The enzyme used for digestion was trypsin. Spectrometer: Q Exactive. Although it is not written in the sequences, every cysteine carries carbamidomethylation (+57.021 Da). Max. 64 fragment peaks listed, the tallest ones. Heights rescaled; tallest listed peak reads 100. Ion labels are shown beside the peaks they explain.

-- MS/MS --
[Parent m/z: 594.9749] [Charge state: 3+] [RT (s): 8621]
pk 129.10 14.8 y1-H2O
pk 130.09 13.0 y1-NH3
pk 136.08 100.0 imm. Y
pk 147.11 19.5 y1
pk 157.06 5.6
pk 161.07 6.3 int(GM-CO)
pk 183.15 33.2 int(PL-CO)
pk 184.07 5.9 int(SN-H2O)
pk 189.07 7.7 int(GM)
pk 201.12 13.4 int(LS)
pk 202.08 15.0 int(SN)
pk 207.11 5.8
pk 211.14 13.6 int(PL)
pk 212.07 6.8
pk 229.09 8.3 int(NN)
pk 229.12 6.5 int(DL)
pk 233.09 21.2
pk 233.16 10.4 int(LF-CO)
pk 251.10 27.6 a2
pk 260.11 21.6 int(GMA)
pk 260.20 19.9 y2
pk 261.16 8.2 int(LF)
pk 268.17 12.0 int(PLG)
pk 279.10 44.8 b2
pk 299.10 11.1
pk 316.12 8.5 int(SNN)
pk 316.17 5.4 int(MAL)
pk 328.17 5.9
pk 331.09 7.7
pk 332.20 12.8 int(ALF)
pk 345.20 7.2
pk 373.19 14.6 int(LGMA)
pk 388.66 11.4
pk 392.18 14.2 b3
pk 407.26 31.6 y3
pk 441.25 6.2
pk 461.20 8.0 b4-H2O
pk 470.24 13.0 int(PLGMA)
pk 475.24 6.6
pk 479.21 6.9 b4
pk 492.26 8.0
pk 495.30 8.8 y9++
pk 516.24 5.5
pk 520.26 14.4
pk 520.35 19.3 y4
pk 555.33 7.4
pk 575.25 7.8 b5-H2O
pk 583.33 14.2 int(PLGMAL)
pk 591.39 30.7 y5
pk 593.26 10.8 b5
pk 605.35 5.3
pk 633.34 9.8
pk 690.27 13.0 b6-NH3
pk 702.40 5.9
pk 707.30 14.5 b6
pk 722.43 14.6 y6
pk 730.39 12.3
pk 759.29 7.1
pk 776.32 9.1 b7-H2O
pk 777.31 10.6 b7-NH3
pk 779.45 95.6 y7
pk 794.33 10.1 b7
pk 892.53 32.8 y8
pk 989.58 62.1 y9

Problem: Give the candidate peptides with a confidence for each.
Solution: YDLSNNSPLGMALFLK
Confidence: 99%
Not ruled out: nothing close

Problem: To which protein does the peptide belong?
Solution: Fatty acid synthase (A0A8C4H7B7), residues 1803 to 1818; number of other genes with the same peptide: 4.

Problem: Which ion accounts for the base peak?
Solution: Peak at m/z 136.08, assigned imm. Y: the immonium ion of tyrosine.

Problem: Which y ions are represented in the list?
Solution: y1, y2, y3, y4, y5, y6, y7, y8 and y9.

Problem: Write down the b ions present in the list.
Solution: b2, b3, b4, b5, b6 and b7.